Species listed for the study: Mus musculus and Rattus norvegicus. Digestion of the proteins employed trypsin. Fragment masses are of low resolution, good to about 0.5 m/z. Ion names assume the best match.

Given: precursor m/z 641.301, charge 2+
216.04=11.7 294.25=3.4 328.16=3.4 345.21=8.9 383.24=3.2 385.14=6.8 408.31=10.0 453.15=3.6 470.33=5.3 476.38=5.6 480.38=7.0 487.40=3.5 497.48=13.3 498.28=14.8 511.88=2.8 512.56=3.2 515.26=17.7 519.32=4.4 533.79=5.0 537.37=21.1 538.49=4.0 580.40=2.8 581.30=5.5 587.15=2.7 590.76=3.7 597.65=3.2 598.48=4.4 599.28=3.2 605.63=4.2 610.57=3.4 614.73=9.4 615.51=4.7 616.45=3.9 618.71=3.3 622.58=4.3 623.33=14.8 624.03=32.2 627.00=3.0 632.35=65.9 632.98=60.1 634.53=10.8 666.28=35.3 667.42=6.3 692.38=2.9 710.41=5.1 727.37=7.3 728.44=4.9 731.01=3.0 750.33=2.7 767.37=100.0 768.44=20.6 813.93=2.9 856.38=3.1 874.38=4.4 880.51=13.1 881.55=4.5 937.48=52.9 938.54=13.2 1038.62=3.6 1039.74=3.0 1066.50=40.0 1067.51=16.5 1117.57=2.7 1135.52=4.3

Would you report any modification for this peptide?
None.

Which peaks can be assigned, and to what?
- y(2), 294.25
- y(3), 408.31
- y(4), 537.37
- y(5), 666.28
- y(6), 767.37
- y(7), 880.51
- y(8), 937.48
- y(9), 1066.50
- y(9)^2+, 533.79
- y(10)^2+, 590.76
- b(2), 216.04
- b(3), 345.21
- b(5), 515.26
- b(8), 874.38
- b(10), 1135.52
- y(4)-18, 519.32
- y(6)-17, 750.33
- b(3)-17, 328.16
- b(4)-17, 385.14
- b(5)-17, 498.28
- b(7)-18, 727.37
- b(8)-18, 856.38
- b(10)-18, 1117.57
- prec-18^2+, 632.35
- y(4) iso1, 538.49
- y(5) iso1, 667.42
- y(6) iso1, 768.44
- y(7) iso1, 881.55
- y(8) iso1, 938.54
- y(9) iso1, 1067.51

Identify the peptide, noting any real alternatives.
1. TNEGLTEENFK - 0.99